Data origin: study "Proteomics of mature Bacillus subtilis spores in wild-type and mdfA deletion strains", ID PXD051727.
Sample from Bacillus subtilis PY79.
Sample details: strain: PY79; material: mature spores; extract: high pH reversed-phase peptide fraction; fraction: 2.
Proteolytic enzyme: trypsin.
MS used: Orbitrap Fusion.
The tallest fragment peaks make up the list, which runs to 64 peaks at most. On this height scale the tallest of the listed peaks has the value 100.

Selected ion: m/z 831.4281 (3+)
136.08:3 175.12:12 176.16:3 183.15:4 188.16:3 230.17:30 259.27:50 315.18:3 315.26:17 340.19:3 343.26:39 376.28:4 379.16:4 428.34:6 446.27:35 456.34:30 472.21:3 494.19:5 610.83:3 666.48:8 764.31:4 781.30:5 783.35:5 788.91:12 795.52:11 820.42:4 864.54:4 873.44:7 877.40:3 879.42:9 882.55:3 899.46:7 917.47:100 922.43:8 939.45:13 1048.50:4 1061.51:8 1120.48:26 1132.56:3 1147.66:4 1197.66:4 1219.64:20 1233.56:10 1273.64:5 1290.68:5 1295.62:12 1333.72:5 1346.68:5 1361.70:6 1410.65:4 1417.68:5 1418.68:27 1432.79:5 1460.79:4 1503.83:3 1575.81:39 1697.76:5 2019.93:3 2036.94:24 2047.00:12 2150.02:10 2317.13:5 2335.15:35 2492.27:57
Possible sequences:
1) [TMT6plex]-LLPLESAEDAAVDPSTADLTGR plus a sodium ion in place of a proton (+21.982 Da), site not determined | probable, 90%
From protein: Sporulenol synthase (sqhC, Q796C3) | Organism: Bacillus subtilis | Observed mass: 2491.262 Da
What each peak is:
175.12 y1
446.27 y4
820.42 y8
917.47 y9
1273.64 y13
1410.65 y14
1697.76 y17
2036.94 y20
2150.02 y21
343.26 b1
456.34 b2
666.48 b4
795.52 b5
882.55 b6
1219.64 b9
1290.68 b10
1460.79 b12
1575.81 b13
2047.00 b18
315.18 y3-H2O
899.46 y9-H2O
2019.93 y20-NH3
864.54 b6-H2O
315.26 a1
428.34 a2
1432.79 a12
2492.27 precursor
340.19 internal PLE
379.16 internal D[Cation:Na]AAV
472.21 internal PSTAD
230.17 tag ion